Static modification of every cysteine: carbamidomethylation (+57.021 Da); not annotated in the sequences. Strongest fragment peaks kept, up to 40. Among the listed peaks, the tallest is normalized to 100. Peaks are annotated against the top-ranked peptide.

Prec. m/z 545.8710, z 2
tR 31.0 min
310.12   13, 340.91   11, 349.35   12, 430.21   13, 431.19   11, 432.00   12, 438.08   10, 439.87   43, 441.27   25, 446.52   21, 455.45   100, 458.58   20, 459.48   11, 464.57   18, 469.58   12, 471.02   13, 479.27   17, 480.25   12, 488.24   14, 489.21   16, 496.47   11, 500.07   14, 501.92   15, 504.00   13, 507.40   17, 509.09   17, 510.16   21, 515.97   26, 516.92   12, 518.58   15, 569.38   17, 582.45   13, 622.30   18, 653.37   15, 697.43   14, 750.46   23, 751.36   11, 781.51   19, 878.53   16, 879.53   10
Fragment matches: 310.12 y2, 438.08 y3, 622.30 y5, 750.46 y6, 878.53 y7, 439.87 y7^2+, 582.45 b5, 653.37 b6, 781.51 b7, 455.45 b8^2+, 751.36 y6 13C, 879.53 y7 13C
Sequences that fit: {"LVKKLAKKY": "99%"}
Modified residues: none
Calculated mass: 1089.7274 Da
Share of listed intensity explained: 40%
Order taken from the database: L1-V2

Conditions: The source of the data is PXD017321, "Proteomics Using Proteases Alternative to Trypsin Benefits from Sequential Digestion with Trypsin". Source organism: Schizosaccharomyces pombe OY26. The sample: strain: oy26; material: whole cell lysate; extract: in-gel digest with AspN. Proteolytic enzyme: Asp-N. Note that the data were acquired on LTQ Orbitrap Elite with CID fragmentation. The fragment scans are low resolution (about ±0.5 m/z).